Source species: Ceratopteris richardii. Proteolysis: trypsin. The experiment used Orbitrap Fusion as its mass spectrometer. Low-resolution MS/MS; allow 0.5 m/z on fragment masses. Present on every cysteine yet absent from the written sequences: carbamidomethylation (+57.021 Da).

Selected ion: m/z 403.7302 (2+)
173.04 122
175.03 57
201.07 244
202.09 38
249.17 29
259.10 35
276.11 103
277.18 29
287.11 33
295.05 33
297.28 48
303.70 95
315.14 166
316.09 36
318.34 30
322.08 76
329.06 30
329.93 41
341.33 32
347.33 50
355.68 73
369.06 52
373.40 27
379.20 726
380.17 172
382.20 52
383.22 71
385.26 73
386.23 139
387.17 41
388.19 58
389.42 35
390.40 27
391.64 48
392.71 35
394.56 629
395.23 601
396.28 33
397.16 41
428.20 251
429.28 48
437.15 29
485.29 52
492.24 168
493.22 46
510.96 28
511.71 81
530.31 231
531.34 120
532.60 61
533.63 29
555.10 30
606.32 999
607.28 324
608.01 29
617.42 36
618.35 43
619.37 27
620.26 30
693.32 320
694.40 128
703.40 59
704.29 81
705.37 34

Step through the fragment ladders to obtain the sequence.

The neutral mass calculated from the precursor m/z 403.7302 and charge 2+ is 805.446 Da.

Reading the y ions from the C-terminus, with water plus a proton (19.018) as the start:
y1 175.03: +156.01 = R
y2 322.08: +147.05 = F
y3 379.20: +57.12 = G
y4 492.24: +113.04 = L/I
y5 606.32: +114.08 = N
y6 693.32: +87.00 = S
Beyond the last y ion, up to the whole peptide (MH+): 113.13 = L/I

b series from the N-terminal end, starting value H+ (1.007):
b2 201.07: +200.06 = a gap that may be A + E, or L/I + S, or T + V (this step gives no order)
b3 315.14: +114.07 = N
b4 428.20: +113.06 = L/I
b5 485.29: +57.09 = G
Between the last b ion and the whole peptide (MH+ - H2O): 303.15 = a gap that may be F + R, or M(+15.99) + R (this step gives no order)

The spectrum matches LSNLGFR, whose calculated mass is 805.445 Da. The ladders do not distinguish L from I.

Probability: 99%
Annotated peaks: {"y5": 606.32, "y3": 379.20, "p-H2O 2+": 394.56, "y5 isotope": 607.28, "y6": 693.32, "b4": 428.20, "b2": 201.07, "y3 isotope": 380.17, "y4": 492.24, "b3": 315.14, "y6 isotope": 694.40, "a2": 173.04, "y5 2+": 303.70, "y2": 322.08, "y1": 175.03, "b5": 485.29, "b4 isotope": 429.28, "y4 isotope": 493.22, "a3": 287.11}